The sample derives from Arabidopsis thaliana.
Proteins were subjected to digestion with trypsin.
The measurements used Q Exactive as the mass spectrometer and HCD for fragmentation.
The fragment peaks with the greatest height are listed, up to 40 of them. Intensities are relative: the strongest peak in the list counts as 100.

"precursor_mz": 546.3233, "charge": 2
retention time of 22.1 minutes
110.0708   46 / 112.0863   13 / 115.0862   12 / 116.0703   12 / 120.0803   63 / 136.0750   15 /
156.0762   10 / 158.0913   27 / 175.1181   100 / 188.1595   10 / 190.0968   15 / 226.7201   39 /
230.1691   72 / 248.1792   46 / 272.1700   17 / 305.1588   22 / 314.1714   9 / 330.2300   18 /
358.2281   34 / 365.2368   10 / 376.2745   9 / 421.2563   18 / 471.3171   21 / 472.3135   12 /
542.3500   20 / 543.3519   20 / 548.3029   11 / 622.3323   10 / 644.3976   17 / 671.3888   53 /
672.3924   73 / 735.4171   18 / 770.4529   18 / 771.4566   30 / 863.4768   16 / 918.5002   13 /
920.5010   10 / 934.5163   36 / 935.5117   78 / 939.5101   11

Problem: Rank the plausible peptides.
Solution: [+229.1629]-QLAEVFR
Chance of being right: 99%

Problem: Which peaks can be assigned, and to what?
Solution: y1+ = 175.1181 | y3+ = 421.2563 | b1+ = 358.2281 | b2+ = 471.3171 | b3+ = 542.3500 | b4+ = 671.3888 | b5+ = 770.4529 | y1-NH3+ = 158.0913 | y2-NH3+ = 305.1588 | a1+ = 330.2300 | int LAE = 314.1714 | imm R-NH3 = 112.0863 | imm F = 120.0803 | tag ion = 230.1691 | b2+ iso1 = 472.3135

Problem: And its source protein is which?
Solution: GrpE protein homolog 1, mitochondrial (Mge1, Q9FLP3), residues 224 to 230 (other genes whose proteins hold it: 3).

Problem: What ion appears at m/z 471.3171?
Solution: m/z 471.3171 is labelled b2+, which refers to the first 2 residues (QL), charge 1+.

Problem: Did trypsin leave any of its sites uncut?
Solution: Zero missed sites.

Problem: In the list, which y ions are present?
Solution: y1 and y3.